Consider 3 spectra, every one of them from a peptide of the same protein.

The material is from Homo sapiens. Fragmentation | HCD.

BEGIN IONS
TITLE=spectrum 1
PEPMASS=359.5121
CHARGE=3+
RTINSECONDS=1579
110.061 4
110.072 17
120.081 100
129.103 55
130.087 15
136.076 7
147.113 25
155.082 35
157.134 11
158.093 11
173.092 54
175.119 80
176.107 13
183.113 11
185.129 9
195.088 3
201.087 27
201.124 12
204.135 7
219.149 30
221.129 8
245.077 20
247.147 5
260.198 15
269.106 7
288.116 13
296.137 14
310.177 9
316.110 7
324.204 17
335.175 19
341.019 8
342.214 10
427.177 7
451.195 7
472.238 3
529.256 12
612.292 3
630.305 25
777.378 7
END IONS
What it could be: {"AEVFTGHMGK": "99%"}
Peak assignments: immonium F = 120.08, y1-18 = 129.10, a2 = 173.09, int(VF-28) = 219.15, b2 = 201.09, y6 = 630.31, y1 = 147.11, y3 = 335.18, immonium H = 110.07, y1-17 = 130.09, int(TGH) = 296.14, y5 = 529.26, y2 = 204.14, int(HM) = 269.11, y7 = 777.38, int(TGHM) = 427.18, int(VF) = 247.15, y4 = 472.24, int(GH) = 195.09, y6-18 = 612.29

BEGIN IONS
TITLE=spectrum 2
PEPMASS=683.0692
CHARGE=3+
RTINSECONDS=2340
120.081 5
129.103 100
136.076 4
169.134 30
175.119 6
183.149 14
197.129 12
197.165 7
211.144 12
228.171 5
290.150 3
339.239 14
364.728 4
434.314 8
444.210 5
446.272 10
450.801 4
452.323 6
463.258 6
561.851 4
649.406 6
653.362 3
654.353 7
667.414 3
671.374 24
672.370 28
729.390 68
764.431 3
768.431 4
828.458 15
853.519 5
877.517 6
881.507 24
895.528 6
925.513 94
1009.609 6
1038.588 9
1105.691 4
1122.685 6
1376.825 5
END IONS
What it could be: {"KVLDSGAPIKIPVGPETLGR": "99%"}
Peak assignments: y9 = 925.51, y7 = 729.39, int(PV-28) = 169.13, y6 = 672.37, b7 = 671.37, b9 = 881.51, y8 = 828.46, int(PIK) = 339.24, int(PV) = 197.13, b2-17 = 211.14, y4 = 446.27, y10 = 1038.59, b7-17 = 654.35, y9^2 = 463.26, b10 = 1009.61, b11 = 1122.69, int(PIKI) = 452.32, y1 = 175.12, b2 = 228.17, a9 = 853.52, y13 = 1376.83, b11^2 = 561.85, b8 = 768.43, b7-18 = 653.36

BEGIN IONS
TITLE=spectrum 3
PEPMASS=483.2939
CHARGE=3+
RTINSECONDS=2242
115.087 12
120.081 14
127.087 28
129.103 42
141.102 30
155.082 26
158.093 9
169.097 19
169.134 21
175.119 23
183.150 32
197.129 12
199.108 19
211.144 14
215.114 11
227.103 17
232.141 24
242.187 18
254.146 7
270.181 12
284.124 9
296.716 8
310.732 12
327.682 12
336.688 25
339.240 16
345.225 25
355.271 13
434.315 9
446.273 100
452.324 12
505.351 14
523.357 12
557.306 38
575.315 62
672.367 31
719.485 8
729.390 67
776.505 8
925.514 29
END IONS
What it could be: {"APIKIPVGPETLGR": "99%"}
Peak assignments: y4 = 446.27, y7 = 729.39, y5 = 575.32, y5-18 = 557.31, int(PI-28) = 183.15, y6 = 672.37, a2 = 141.10, y9 = 925.51, int(GP-28) = 127.09, int(GP) = 155.08, y3 = 345.23, y6^2 = 336.69, y2 = 232.14, y1 = 175.12, b2 = 169.10, int(PE-28) = 199.11, int(IK) = 242.19, int(PE) = 227.10, int(PIK) = 339.24, b5-18 = 505.35, int(PI) = 211.14, int(IKI) = 355.27, y6-18^2 = 327.68, int(PIKI) = 452.32, b4-17^2 = 197.13, b5 = 523.36, y2-17 = 215.11, int(GPE) = 284.12, y1-17 = 158.09, b7 = 719.49, b8 = 776.51

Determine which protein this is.
ATP synthase F(1) complex subunit beta, mitochondrial (ATP5F1B, P06576).

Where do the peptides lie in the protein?
KVLDSGAPIKIPVGPETLGR (124-143), APIKIPVGPETLGR (130-143), AEVFTGHMGK (471-480).

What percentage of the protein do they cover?
The coverage comes to 30 of 529 residues, or 6%.